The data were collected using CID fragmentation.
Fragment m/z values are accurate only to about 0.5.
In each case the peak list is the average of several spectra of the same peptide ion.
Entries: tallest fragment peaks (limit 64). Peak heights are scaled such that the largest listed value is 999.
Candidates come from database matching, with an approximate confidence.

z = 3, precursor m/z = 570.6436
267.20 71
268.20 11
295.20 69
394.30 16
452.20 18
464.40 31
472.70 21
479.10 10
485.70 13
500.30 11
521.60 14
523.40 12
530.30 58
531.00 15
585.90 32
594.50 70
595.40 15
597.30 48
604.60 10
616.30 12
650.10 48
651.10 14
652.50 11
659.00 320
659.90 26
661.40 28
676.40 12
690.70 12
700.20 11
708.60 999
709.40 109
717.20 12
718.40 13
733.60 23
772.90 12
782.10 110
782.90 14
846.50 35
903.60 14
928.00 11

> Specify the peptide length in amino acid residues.
Length: 14 residues.

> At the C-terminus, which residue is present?
Lysine (K)

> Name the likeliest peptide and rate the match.
FFVEQGVWIRPFGK
Est. probability: 99%

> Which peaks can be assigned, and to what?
{"y7": 903.60, "y9++": 530.30, "y10++": 594.50, "y11++": 659.00, "y12++": 708.60, "y12+++": 472.70, "y13++": 782.10, "b2": 295.20, "y11-H2O++": 650.10, "a2": 267.20}

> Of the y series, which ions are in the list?
y7, y9, y10, y11, y12 and y13.

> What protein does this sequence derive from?
Adenosylmethionine-8-amino-7-oxononanoate aminotransferase (bioA, P12995), residues 382 to 395.